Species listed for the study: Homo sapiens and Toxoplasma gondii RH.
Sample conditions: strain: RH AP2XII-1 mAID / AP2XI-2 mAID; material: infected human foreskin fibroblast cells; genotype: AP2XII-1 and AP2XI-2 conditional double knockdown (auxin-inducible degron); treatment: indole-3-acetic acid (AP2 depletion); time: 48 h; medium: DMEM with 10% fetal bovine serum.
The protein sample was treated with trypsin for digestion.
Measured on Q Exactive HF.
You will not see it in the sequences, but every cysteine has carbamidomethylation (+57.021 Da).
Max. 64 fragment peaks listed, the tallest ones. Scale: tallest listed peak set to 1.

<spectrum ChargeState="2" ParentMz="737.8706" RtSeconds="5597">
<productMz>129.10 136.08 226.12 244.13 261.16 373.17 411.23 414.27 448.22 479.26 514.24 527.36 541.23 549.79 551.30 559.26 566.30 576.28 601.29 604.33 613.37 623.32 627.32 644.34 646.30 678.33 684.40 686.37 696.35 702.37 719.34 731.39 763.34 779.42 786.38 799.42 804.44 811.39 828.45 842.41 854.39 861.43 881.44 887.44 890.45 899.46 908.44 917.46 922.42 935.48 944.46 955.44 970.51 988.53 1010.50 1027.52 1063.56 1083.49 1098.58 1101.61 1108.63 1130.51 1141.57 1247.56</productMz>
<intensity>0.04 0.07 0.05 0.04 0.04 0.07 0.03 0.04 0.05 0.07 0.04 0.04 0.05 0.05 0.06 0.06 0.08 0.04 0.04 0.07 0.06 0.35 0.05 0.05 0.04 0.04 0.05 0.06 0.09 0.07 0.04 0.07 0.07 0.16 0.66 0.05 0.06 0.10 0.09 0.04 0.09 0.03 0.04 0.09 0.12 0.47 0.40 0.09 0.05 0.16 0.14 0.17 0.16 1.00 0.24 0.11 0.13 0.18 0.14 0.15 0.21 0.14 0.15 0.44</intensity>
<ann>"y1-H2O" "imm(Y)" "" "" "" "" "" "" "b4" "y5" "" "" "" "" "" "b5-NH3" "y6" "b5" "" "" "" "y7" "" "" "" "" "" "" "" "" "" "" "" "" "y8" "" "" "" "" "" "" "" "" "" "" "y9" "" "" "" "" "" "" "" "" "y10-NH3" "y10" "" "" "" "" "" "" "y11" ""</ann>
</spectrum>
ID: LGYNQLYGSGGFAK - 0.99
Modifications: none
Calculated mass: 1473.7252 Da
Bonds covered: 7 of 13
From protein: Histidine acid phosphatase domain containing protein (BN1205_093070, B6K9Y6)
Position in protein: 391-404
Neutral mass: 1473.727 Da